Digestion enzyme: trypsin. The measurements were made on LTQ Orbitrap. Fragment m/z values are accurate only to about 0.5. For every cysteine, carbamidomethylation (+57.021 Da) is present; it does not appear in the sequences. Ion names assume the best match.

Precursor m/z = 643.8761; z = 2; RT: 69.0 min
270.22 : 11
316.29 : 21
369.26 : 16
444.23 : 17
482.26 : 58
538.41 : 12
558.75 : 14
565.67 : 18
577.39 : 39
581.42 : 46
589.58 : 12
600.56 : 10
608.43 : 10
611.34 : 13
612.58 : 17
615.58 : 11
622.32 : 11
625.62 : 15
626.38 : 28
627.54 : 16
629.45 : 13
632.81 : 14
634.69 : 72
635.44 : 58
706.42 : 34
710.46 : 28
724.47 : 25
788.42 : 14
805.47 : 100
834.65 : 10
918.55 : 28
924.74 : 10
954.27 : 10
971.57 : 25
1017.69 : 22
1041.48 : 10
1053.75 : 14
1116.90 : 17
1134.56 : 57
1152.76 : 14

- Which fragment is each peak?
  316.29 = y2+ | 577.39 = y4+ | 706.42 = y5+ | 805.47 = y6+ | 918.55 = y7+ | 1017.69 = y8+ | 608.43 = y10++ | 270.22 = b3+ | 369.26 = b4+ | 482.26 = b5+ | 581.42 = b6+ | 710.46 = b7+ | 971.57 = b9+ | 1134.56 = b10+ | 788.42 = y6-NH3+ | 634.69 = precursor-H2O++

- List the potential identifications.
  AVVVLVENFYK[+6.0201] (prob. 99%)

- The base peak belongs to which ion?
  m/z 805.47 represents y6+, namely the last 6 residues (VENFYK), charge 1+.

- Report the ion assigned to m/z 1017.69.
  m/z 1017.69: y8+, the last 8 residues (VLVENFYK), charge 1+.